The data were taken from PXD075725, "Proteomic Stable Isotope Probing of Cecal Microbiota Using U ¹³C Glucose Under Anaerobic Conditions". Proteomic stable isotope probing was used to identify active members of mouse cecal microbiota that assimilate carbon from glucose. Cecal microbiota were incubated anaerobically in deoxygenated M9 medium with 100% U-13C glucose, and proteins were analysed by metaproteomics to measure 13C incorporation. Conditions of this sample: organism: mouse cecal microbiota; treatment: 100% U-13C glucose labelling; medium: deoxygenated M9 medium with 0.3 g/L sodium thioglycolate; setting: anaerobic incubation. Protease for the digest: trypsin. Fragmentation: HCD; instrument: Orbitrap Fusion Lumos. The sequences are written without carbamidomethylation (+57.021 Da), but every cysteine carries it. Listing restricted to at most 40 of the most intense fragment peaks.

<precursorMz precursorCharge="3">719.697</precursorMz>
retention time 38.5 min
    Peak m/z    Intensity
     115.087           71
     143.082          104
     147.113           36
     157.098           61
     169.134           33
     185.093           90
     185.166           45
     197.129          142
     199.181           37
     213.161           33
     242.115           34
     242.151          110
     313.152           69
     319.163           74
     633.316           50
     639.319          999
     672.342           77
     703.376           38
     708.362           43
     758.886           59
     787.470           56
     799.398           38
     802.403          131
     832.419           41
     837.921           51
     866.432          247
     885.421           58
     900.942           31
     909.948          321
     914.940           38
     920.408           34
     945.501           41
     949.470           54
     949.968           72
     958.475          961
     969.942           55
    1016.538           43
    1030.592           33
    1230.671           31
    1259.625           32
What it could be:
* AAVPSGASTGVNEALELRDGDK (0.99)
Backbone bonds with an ion: 16 of 21; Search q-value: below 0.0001; Observed mass: 2156.069 Da
Annotation: {"115.087": "a2", "143.082": "b2", "147.113": "y1", "157.098": "int. GV", "169.134": "int. VP-CO", "185.093": "int. PS", "197.129": "int. VP", "242.115": "int. PSG", "242.151": "b3", "313.152": "int. PSGA", "319.163": "y3", "639.319": "y19+++", "672.342": "y20+++", "703.376": "y6", "708.362": "y13++", "758.886": "y14++", "799.398": "b10", "802.403": "y15++", "832.419": "y7", "837.921": "y16++", "866.432": "y17++", "900.942": "y18-H2O++", "909.948": "y18++", "945.501": "y8", "949.470": "y19-H2O++", "949.968": "y19-NH3++", "958.475": "y19++", "1016.538": "y9", "1259.625": "y11"}